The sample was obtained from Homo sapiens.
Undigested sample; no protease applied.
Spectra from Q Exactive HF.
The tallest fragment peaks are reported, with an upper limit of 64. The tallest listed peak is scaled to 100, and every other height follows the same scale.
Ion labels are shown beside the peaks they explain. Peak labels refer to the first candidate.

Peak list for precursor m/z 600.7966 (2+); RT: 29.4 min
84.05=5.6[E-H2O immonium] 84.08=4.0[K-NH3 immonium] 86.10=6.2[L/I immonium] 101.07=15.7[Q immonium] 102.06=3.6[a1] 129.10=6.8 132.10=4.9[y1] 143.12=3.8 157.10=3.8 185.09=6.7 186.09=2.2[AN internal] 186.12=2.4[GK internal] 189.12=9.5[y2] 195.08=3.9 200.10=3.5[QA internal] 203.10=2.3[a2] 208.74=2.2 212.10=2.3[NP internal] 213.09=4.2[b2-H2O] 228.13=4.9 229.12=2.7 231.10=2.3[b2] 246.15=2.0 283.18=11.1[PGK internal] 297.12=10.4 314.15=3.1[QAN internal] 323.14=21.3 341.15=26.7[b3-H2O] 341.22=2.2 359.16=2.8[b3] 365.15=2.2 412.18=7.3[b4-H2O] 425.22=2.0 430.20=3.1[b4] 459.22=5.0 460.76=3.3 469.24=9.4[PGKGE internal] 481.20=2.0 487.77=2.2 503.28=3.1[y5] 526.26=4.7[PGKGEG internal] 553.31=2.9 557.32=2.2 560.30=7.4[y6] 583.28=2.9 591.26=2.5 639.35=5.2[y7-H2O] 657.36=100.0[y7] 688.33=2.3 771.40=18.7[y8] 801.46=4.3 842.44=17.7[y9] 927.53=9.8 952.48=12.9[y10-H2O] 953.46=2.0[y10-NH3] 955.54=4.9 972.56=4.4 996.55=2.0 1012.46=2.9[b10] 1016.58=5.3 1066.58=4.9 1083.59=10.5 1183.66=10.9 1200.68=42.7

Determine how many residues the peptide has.
12 residues long.

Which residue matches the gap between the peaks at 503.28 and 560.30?
The distance between the peaks is 57.02, which fits the residue mass of glycine (G), 57.02.

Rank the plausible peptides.
ETQANPGKGEGL
Confidence in the match: probable

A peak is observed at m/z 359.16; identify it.
That peak, m/z 359.16, is b3: the first 3 residues (ETQ), charge 1+.

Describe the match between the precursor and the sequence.
The theoretical m/z is 600.7964, which gives an error of +0.3 ppm.

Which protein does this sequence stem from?
Rho GTPase-activating protein 30 (ARHGAP30, Q7Z6I6), residues 1090 to 1101.